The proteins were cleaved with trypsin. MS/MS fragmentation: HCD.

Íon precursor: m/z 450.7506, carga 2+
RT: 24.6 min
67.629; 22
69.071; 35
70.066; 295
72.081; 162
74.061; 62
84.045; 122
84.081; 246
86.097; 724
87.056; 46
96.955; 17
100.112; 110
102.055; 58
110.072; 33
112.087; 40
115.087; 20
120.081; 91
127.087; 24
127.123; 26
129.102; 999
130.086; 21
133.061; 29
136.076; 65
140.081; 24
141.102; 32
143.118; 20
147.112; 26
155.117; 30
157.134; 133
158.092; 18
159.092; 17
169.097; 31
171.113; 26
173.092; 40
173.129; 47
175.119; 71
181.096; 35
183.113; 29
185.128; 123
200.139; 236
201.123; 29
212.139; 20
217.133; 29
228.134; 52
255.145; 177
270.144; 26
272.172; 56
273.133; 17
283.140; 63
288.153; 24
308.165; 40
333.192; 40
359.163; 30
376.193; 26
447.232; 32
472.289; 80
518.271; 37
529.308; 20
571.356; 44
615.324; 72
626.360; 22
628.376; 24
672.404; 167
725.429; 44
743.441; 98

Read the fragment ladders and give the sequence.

Precursor neutral mass is 899.487 Da (m/z 450.7506, charge state 2+).

y series, C-terminal residue first, counted from water plus a proton (19.018):
y1 147.112: +128.094 = K
y2 333.192: +186.080 = W
y3 447.232: +114.040 = N
y4 518.271: +71.039 = A
y5 615.324: +97.053 = P
Difference between MH+ and the last y ion: 285.17 = a gap that this step does not resolve

That gives <gap 285.17>PANWK; these steps do not settle the rest.

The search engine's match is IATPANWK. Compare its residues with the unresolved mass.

285.17 Da is IAT, whose residues add up to 285.169.
The whole peptide comes to 899.487 Da, against 899.487 measured.

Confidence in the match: secure, 99%
Annotation: [(129.10, "y1-H2O"), (86.10, "imm(L/I)"), (70.07, "imm(P)"), (84.08, "imm(K-NH3)"), (157.13, "a2"), (185.13, "b2"), (615.32, "y5"), (283.14, "PAN internal"), (74.06, "imm(T)"), (87.06, "imm(N)"), (333.19, "y2"), (308.17, "y5 2+"), (518.27, "y4"), (447.23, "y3"), (270.14, "ATP internal"), (147.11, "y1"), (130.09, "y1-NH3"), (159.09, "imm(W)")]